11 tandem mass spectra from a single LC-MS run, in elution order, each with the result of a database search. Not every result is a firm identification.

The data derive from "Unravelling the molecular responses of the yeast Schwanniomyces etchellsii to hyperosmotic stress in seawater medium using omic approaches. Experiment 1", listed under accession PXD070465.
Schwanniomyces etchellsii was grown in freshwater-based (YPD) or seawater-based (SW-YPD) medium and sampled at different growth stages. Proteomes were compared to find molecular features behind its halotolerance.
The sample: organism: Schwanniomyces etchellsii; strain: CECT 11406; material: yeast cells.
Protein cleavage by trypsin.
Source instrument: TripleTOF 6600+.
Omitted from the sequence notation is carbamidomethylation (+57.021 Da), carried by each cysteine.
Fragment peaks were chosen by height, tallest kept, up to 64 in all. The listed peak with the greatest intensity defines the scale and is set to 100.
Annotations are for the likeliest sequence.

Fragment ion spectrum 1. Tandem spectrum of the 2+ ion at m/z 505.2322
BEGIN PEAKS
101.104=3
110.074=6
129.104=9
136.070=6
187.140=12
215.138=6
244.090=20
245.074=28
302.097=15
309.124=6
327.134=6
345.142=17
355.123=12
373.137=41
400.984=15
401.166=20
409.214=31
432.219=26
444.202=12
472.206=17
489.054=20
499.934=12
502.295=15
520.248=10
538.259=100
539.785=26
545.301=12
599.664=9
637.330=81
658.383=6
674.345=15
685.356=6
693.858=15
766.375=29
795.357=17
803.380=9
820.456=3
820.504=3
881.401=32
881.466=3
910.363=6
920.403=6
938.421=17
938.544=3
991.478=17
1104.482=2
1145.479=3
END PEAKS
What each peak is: 244.090: b3, 245.074: internal-DE, 302.097: internal-GDE, 345.142: a4, 355.123: b4-H2O, 373.137: b4, 401.166: internal-GDEV, 409.214: y3, 472.206: b5, 520.248: y4-H2O, 538.259: y4, 637.330: y5, 766.375: y6, 881.401: y7, 920.403: y8-H2O, 938.421: y8
Peptide call: AGDEVESFR
Probability correct: 99%
Observed mass: 1008.450 Da | Order taken from the database: S7-R9

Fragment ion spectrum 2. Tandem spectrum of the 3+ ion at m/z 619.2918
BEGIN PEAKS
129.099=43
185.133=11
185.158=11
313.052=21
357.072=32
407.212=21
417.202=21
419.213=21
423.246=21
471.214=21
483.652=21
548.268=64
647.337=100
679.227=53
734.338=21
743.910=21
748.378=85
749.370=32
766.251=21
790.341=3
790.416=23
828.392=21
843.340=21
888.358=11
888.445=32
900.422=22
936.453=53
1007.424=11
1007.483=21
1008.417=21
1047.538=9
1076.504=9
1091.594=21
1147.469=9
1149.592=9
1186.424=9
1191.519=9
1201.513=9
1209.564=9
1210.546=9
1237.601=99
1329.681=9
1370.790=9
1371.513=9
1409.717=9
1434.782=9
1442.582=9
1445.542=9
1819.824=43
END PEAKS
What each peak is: 417.202: y4-NH3, 548.268: y5, 647.337: y6, 734.338: b6, 748.378: y7, 936.453: y9, 1007.424: b9, 1191.519: b11-H2O
Peptide call: IKFDDDGESTTVNEGTK
Probability correct: 90%
Observed mass: 1854.854 Da | Order taken from the database: I1-D6, G7-E8, N13-K17

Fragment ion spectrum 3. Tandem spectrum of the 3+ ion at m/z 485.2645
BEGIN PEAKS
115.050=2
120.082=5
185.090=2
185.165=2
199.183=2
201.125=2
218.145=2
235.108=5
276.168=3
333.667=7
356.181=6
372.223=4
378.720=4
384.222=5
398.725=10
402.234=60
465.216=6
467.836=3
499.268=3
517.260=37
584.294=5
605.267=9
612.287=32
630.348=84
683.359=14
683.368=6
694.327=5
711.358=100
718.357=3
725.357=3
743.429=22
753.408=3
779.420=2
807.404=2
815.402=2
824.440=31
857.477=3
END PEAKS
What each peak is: 115.050: internal-GG, 120.082: immonium F, 185.090: internal-PS, 201.125: y2-NH3, 356.181: b7^2+, 384.222: y4-H2O, 402.234: y4, 517.260: y5, 584.294: a6, 612.287: b6, 630.348: y6, 683.359: a7, 694.327: b7-NH3, 711.358: b7, 743.429: y7, 824.440: b8
Peptide call: FVHGGNVLIDPSAK
Probability correct: 90%
Observed mass: 1452.772 Da | Order taken from the database: F1-N6, P11-K14

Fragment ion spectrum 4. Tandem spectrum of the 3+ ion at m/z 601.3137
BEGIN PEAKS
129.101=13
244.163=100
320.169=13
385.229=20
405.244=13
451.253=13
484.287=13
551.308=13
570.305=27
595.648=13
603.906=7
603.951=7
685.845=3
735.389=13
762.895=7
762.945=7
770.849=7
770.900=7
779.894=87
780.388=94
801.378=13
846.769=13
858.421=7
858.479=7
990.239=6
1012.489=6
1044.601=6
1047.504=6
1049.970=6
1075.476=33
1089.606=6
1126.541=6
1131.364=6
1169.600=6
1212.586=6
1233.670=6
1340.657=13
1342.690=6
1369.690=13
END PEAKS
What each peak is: 129.101: y1-H2O, 244.163: y2, 484.287: internal-DVRL, 551.308: y10^2+, 570.305: b5, 595.648: prec-NH3^3+, 779.894: b14^2+, 1075.476: b10, 1369.690: y12
Peptide call: FATLHMGTTDVRLDPK
Probability correct: 90%
Observed mass: 1800.919 Da | Order taken from the database: F1-L4, G7-D10, V11-D14, P15-K16

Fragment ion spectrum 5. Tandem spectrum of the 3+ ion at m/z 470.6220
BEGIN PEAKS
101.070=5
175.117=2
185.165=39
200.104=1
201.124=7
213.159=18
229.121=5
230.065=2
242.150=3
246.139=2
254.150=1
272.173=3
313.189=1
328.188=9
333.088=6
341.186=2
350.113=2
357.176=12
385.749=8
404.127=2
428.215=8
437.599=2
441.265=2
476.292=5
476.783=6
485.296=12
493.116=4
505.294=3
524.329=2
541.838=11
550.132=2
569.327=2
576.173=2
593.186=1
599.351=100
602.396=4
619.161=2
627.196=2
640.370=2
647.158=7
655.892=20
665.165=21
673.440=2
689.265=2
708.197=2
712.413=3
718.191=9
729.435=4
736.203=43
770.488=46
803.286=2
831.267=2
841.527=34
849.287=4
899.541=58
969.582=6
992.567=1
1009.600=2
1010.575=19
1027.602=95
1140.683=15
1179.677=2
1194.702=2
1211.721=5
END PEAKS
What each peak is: 101.070: immonium Q, 175.117: y1, 185.165: a2, 200.104: internal-QA, 201.124: internal-SI, 213.159: b2, 242.150: internal-LQ, 313.189: internal-LQA, 328.188: b3, 357.176: internal-DLQ, 385.749: y7^2+, 428.215: internal-DLQA, 437.599: y12^3+, 441.265: b4, 476.292: y9-H2O^2+, 476.783: y9-NH3^2+, 485.296: y9^2+, 541.838: y10^2+, 569.327: b5, 599.351: y11^2+, 602.396: y5, 640.370: b6, 655.892: y12^2+, 673.440: y6, 770.488: y7, 841.527: y8, 969.582: y9, 1179.677: y11-H2O
Peptide call: VIDLQAPASIVKR
Probability correct: 99%
Observed mass: 1408.844 Da | Order taken from the database: S9-K12

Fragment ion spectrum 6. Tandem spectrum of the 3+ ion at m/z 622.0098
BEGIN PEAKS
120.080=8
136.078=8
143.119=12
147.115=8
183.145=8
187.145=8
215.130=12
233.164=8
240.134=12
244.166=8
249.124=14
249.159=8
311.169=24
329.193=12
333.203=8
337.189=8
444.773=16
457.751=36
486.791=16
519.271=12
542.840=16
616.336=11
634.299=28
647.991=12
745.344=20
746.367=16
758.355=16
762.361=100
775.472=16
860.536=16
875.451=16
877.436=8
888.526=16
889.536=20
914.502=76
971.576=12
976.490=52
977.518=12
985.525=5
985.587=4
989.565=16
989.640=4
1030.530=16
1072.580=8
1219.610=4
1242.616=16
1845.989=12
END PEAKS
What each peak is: 120.080: immonium F, 147.115: y1, 249.124: internal-TF, 444.773: b7^2+, 519.271: y5, 616.336: prec-NH3^3+, 634.299: y6, 745.344: y7-NH3, 762.361: y7, 860.536: a7, 875.451: y8, 888.526: b7, 971.576: b8-H2O, 976.490: y9, 989.565: b8, 1219.610: y11-NH3
Peptide call: RKELTFLTIQDSDAVK
Probability correct: 90%
Observed mass: 1863.008 Da | Order taken from the database: R1-L7, S12-V15

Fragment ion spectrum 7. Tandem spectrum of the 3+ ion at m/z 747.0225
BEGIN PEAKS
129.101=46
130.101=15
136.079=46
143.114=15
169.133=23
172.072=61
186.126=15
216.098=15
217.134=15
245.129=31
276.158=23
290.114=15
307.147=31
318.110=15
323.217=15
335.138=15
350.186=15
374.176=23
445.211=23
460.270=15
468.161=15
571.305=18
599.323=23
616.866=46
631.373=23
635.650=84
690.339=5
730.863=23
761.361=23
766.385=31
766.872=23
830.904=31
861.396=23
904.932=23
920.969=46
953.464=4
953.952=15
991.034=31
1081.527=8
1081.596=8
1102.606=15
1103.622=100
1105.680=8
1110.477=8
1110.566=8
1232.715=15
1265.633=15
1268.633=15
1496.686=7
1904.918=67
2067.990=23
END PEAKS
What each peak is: 129.101: y1-H2O, 172.072: b2, 276.158: y2, 318.110: b3-NH3, 335.138: b3, 445.211: internal-PFEA, 460.270: y4, 635.650: y17^3+, 730.863: y13^2+, 766.385: y14^2+, 830.904: y15^2+, 1110.566: y10-NH3, 1904.918: y17, 2067.990: y18
Peptide call: GNYPFEAVSM(ox)MHNTAIIAEK
Probability correct: 50%
Lower-ranked matches: GNYPFEAVSMM(ox)HNTAIIAEK, probability 35%
Same sequence; the site is what is uncertain.
Observed mass: 2238.046 Da

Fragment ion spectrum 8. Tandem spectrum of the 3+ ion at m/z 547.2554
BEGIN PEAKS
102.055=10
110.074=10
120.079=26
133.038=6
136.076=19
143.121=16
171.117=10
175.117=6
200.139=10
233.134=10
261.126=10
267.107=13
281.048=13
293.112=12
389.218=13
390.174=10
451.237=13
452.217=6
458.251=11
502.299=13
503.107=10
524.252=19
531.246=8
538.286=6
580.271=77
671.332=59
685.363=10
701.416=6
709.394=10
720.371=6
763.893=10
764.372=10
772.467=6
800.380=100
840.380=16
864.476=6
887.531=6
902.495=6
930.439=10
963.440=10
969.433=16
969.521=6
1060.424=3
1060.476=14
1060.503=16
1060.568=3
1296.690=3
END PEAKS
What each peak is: 102.055: immonium E, 110.074: immonium H, 120.079: immonium F, 136.076: immonium Y, 175.117: y1, 267.107: b2, 293.112: internal-YE, 451.237: b4, 524.252: y3, 580.271: b5, 671.332: y4, 800.380: y5, 840.380: b7, 963.440: y6, 969.433: b8, 1060.476: y7
Peptide call: HEALEPYEFYWR
Probability correct: 99%
Observed mass: 1638.744 Da | Order taken from the database: H1-E2, A3-L4, Y10-W11

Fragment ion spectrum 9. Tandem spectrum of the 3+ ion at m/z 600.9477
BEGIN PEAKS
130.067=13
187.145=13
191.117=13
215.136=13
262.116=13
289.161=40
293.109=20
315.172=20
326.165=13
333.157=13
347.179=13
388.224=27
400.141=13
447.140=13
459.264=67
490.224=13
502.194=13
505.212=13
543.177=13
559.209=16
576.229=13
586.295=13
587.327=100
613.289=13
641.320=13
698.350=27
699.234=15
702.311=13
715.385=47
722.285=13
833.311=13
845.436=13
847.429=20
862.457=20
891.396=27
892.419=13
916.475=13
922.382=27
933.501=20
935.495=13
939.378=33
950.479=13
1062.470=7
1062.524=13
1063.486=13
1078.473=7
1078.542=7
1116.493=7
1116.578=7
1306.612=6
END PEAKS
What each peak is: 262.116: internal-FN, 289.161: y2, 333.157: internal-FNA, 388.224: y3, 459.264: y4, 505.212: b5, 559.209: b6-NH3, 587.327: y5, 698.350: y6-NH3, 715.385: y6, 722.285: b7-NH3, 845.436: y7-NH3, 862.457: y7, 916.475: y8-NH3, 933.501: y8, 939.378: b9, 1062.524: y9
Peptide call: GDFNAAYEAFQQAVNR
Probability correct: 99%
Observed mass: 1799.821 Da | Order taken from the database: G1-A5, A6-Y7, N15-R16

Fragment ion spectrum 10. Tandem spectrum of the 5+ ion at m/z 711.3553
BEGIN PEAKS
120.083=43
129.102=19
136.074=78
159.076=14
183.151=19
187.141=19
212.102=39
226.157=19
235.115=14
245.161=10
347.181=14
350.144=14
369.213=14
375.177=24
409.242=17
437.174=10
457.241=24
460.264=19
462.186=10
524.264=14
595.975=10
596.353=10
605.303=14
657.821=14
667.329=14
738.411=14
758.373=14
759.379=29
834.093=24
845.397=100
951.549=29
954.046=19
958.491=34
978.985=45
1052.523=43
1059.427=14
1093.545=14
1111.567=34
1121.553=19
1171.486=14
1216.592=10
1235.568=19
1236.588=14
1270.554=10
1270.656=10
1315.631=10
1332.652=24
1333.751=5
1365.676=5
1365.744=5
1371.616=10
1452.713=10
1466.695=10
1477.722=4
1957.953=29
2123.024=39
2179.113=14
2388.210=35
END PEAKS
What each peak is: 120.083: immonium F, 129.102: y1-H2O, 136.074: immonium Y, 159.076: internal-SA, 212.102: internal-PN, 226.157: b2, 369.213: b6^2+, 409.242: y3, 524.264: y4, 657.821: y11-H2O^2+, 758.373: y6, 845.397: y7, 951.549: b8, 958.491: y8, 978.985: b18-H2O^2+, 1052.523: b19-H2O^2+, 1121.553: y9, 1216.592: b22^2+, 1315.631: y11-NH3, 1332.652: y11, 1957.953: b18-NH3
Peptide call: KPHQFVITLGDDNGHDLSFVPNYLSAYDVYK
Probability correct: 90%
Observed mass: 3551.740 Da | Order taken from the database: K1-P2, H3-V6, I7-T8, L9-V20, P21-N22, A26-Y27, V29-K31

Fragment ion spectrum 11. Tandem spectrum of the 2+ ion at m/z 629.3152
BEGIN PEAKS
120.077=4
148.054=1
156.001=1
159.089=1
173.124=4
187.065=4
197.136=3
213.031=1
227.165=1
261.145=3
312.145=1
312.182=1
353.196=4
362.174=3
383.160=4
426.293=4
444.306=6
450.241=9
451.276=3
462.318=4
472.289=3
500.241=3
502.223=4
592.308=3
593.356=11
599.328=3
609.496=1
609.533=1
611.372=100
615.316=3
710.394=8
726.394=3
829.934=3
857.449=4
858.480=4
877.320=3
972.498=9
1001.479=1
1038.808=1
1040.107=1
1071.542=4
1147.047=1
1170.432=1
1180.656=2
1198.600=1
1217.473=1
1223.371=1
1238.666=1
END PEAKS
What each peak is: 383.160: b4-H2O, 450.241: y4, 710.394: y6, 972.498: y8, 1071.542: y9
Peptide call: EGVDFLFGFAR
Probability correct: 90%
Observed mass: 1256.616 Da | Order taken from the database: E1-G2, D4-F5, L6-F7, G8-R11